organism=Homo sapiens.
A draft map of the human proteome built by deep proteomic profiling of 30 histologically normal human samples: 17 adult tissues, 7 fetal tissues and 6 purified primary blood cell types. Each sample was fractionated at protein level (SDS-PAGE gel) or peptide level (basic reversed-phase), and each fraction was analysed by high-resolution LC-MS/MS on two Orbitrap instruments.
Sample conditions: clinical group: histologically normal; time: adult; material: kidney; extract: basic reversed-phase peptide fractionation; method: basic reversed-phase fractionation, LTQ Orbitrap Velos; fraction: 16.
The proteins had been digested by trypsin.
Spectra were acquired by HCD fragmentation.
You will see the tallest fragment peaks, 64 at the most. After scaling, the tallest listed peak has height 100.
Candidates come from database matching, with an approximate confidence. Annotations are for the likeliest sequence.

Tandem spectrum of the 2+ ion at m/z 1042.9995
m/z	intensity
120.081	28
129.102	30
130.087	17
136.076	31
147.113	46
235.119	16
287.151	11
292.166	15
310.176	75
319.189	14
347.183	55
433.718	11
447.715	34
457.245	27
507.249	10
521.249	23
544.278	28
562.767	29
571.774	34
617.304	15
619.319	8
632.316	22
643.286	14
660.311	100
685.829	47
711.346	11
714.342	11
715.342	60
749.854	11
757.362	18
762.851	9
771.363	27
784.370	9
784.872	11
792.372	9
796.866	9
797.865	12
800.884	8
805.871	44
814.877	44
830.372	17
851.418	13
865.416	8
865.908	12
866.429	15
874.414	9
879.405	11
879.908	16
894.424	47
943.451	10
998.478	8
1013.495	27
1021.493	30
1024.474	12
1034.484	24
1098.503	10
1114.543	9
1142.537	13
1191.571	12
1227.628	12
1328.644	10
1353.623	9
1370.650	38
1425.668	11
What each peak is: 120.081 is Imm-F; 129.102 is y1-H2O; 130.087 is y1-NH3; 136.076 is Imm-Y; 147.113 is y1; 235.119 is PH internal; 292.166 is y2-H2O; 310.176 is y2; 319.189 is a2; 347.183 is b2; 457.245 is y3; 521.249 is b8++; 544.278 is y4; 562.767 is b9-H2O++; 571.774 is b9++; 632.316 is a5; 643.286 is b5-NH3; 660.311 is b5; 685.829 is b11++; 711.346 is PHFTLD internal; 714.342 is b12++; 715.342 is y6; 757.362 is b6; 762.851 is b13-NH3++; 771.363 is b13++; 805.871 is b14-H2O++; 814.877 is b14++; 830.372 is y7; 866.429 is a7; 879.405 is b15-H2O++; 879.908 is b15-H2O++ iso1; 894.424 is b7; 943.451 is y8; 1024.474 is b8-NH3; 1034.484 is precursor-NH3++; 1114.543 is a9; 1142.537 is b9; 1191.571 is y10; 1353.623 is b11-NH3; 1370.650 is b11
Rank 1: (carb)-FRPSEPHFTLDGNSFYK
Reliability: near certain, 99%
Chemical formula: C96H133N25O28
Theoretical neutral mass: 2083.9752 Da
Matched intensity: 78%
Precursor neutral mass: 2083.984 Da
Order not fixed by the main ion series: F1-R2, P3-E5